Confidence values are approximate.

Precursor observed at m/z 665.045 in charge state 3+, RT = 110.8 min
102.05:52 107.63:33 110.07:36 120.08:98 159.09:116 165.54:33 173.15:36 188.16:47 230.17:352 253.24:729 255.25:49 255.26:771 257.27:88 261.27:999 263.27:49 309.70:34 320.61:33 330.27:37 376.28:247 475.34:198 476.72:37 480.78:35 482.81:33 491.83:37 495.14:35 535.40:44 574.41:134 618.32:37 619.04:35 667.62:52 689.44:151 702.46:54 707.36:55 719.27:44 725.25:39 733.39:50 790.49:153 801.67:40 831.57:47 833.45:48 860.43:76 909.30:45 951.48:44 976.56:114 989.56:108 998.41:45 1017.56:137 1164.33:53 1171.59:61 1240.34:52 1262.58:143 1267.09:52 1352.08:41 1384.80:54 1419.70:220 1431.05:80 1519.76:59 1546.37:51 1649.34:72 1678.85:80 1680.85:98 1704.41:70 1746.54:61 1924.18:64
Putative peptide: [TMT6plex]-K[TMT6plex]DEGEWTDVVK[TMT6plex] (almost certain, 99%)
Molecular formula: C81[13C]12H148N17[15N]3O27
Matched intensity: 29%
Taxon: Mytilus galloprovincialis
Neutral mass: 1992.113 Da
Marked peaks: y1 (376.28), y2 (475.34), y3 (574.41), y4 (689.44), y5 (790.49), y6 (976.56), b2 (702.46), b5 (1017.56), b8 (1419.70), a5 (989.56), E immonium (102.05), W immonium (159.09), tag ion (230.17)

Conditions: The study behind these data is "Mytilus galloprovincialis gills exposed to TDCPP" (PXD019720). Organism of origin: Mytilus galloprovincialis. The proteins were cleaved with trypsin. Instrument for these spectra: LTQ Orbitrap Elite.